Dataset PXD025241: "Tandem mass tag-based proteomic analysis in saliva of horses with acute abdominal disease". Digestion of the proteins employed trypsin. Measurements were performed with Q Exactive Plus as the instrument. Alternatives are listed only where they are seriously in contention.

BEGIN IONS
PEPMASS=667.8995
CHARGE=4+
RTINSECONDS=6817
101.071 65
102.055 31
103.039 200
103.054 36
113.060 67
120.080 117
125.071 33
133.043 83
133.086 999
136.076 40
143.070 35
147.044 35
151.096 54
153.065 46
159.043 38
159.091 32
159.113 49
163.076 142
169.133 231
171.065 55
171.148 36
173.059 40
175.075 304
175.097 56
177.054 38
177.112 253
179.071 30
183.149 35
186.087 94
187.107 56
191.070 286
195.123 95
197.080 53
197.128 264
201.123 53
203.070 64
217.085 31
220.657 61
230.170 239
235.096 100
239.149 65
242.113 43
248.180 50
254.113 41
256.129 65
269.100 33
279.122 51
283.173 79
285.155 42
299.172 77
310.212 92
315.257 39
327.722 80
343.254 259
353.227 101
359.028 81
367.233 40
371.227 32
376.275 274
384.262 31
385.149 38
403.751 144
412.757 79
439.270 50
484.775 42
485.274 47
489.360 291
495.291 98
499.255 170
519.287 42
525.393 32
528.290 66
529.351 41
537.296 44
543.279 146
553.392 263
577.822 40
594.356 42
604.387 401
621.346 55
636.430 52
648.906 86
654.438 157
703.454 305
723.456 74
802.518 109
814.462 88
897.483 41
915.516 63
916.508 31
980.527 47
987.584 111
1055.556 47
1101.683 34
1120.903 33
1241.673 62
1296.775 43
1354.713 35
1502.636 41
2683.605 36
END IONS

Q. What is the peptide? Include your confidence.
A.
1. [TMT6plex]-IPITC[Carbamidomethyl]TASVSLPVIGQVVDLK[TMT6plex] (prob. 0.99)

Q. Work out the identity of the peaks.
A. imm. Q = 101.071, imm. C(cam) = 133.043, cleaved tag = 230.170, internal-GQV = 285.155, internal-IGQ = 299.172, internal-LPV = 310.212, a1 = 315.257, b1 = 343.254, internal-PVIG = 367.233, y1 = 376.275, y2 = 489.360, internal-PVIGQ = 495.291, a3 = 525.393, b3 = 553.392, internal-PVIGQV = 594.356, y3 = 604.387, b4-H2O = 636.430, y10++ = 648.906, b4 = 654.438, y4 = 703.454, y5 = 802.518, b5 = 814.462, b6 = 915.516, b10-H2O = 1241.673

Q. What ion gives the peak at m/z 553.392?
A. Ion b3 is the peak at m/z 553.392: the first 3 residues (IPI), charge 1+.

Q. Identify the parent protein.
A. BPI fold containing family A member 2 (BPIFA2, F7DU87), residues 127 to 147; the same sequence is also encoded elsewhere (other genes: 1).

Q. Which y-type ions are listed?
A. y1, y2, y3, y4, y5 and y10.

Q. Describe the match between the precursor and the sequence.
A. The deviation from the calculated m/z of 667.8985 is +1.4 ppm.